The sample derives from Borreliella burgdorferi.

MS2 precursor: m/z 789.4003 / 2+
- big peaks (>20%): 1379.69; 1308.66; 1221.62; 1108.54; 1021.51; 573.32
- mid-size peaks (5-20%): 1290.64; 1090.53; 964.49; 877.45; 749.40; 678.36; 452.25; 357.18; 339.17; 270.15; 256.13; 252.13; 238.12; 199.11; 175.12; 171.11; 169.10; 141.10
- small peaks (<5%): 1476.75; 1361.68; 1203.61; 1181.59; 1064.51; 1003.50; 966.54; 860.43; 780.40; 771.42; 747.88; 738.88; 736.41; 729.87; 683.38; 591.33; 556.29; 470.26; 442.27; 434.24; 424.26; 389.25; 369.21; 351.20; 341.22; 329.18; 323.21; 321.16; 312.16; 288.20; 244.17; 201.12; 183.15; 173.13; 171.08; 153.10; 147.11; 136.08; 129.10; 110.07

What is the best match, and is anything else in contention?
TPASLSGSQASW[+15.9949]TLR (prob. 0.99)

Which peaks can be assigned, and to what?
y10 (1108.54), y12 (1308.66), y9 (1021.51), y13 (1379.69), y11 (1221.62), y4-18 (573.32), b2 (199.11), b3 (270.15), b4-18 (339.17), b4 (357.18), a2 (171.11), y8 (964.49), y6 (749.40), internal PAS (256.13), y10-18 (1090.53), y7 (877.45), internal PA (169.10), b5-18 (452.25), y1 (175.12), b3-18 (252.13), y5 (678.36), internal PAS-18 (238.12), internal PA-28 (141.10), y9-18 (1003.50), a5 (442.27), y13-18 (1361.68), y11-18 (1203.61), y14(2+) (738.88), internal PASL (369.21), b5 (470.26), y4 (591.33), internal SL (201.12), a4 (329.18), internal SL-28 (173.13), y14 (1476.75), y14-18(2+) (729.87), y7-17 (860.43), y3 (389.25), y2 (288.20), parent-18(2+) (780.40)

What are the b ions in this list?
b2, b3, b4 and b5.

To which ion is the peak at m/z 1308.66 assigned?
m/z 1308.66 represents y12, namely the last 12 residues (SLSGSQASWTLR), charge 1+.

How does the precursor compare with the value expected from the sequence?
Theoretical m/z = 789.3995, thus error = +1.0 ppm.